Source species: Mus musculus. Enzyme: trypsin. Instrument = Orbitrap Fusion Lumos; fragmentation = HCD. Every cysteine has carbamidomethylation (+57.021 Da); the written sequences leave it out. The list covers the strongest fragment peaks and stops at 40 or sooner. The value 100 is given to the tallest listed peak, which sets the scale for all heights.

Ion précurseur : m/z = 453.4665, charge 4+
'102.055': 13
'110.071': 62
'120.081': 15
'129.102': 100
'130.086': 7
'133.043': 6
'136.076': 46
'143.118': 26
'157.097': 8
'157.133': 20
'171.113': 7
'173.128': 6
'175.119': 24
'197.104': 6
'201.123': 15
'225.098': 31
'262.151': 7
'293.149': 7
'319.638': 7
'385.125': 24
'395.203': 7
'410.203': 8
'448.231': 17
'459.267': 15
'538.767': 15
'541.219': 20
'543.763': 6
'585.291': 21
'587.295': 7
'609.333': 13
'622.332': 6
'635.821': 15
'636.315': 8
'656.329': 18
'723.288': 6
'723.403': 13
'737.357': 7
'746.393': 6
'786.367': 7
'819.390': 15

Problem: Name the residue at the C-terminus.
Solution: Residue: arginine (R).

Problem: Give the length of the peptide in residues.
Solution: Number of residues: 16.

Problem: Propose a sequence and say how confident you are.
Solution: GVSHCPPSGLYAHLCR [0.99]

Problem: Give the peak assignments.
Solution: 110.071 is immonium H, 129.102 is a2+, 133.043 is immonium C(cam), 136.076 is immonium Y, 143.118 is GL-CO internal, 157.097 is b2+, 171.113 is GL internal, 175.119 is y1+, 197.104 is SH-CO internal, 225.098 is SH internal, 293.149 is y4++, 319.638 is b6++, 410.203 is y6++, 448.231 is y3+, 538.767 is y9++, 541.219 is b5+, 585.291 is y4+, 587.295 is y10++, 635.821 is y11++, 656.329 is y5+, 819.390 is y6+

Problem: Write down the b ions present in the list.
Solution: b2, b5 and b6.

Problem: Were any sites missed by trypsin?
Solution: None.

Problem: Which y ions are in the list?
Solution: y1, y3, y4, y5, y6, y9, y10 and y11.

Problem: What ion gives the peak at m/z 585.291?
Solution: Ion: y4+. m/z: 585.291. Corresponds to the last 4 residues (HLCR), charge 1+.